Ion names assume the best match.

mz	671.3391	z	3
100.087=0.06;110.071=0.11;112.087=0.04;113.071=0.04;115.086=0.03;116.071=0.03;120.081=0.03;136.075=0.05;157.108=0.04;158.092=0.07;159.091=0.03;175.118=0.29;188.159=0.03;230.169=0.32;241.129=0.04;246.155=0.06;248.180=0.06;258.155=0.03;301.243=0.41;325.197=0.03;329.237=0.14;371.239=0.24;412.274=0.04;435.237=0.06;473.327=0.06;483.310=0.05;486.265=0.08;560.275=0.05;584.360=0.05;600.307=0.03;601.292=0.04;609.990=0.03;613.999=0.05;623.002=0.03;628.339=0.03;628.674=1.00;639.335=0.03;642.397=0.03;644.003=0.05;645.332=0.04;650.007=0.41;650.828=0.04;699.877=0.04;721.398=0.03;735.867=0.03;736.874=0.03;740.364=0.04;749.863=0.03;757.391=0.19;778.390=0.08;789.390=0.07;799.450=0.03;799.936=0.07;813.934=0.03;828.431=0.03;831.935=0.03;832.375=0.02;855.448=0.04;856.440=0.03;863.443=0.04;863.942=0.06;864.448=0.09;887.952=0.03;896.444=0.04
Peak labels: {"y1 +R": 175.118, "y3 +IM[Oxidation]": 435.237, "b1 +[TMT6plex]-V": 329.237, "b7": 863.443, "b13++": 789.390, "y1-H2O": 157.108, "y1-NH3": 158.092, "y2-CH4SO": 258.155, "y3-CH4SO": 371.239, "y4-CH4SO": 486.265, "y5-CH4SO": 601.292, "y6-CH4SO": 757.391, "b2-CH4SO": 412.274, "b3-CH4SO": 483.310, "b4-CH4SO": 584.360, "b7-CH4SO": 799.450, "a1": 301.243, "precursor-CH4SO+++": 650.007, "R-NH3 immonium": 112.087, "intact tag": 230.169}
Leading candidate: [TMT6plex]-VM[Oxidation]ATTGGTNLRDDIM[Oxidation]R
Est. probability: 0.90
Not ruled out: none in contention
Molecular formula: C78[13C]4H143N24[15N]O29S2 | Theoretical neutral mass: 2011.0030 Da | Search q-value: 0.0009 | Protein: Probable ATP-dependent RNA helicase DDX6 (Ddx6, P54823) | Residues: 196-211 | Protein's organism: Mus musculus | Measured neutral mass: 2010.995 Da

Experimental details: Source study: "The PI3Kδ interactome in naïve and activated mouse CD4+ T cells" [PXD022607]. In terms of species, the sample is from Mus musculus. Enzymatic digestion was performed using trypsin. Which instrument and fragmentation? Q Exactive Plus and HCD.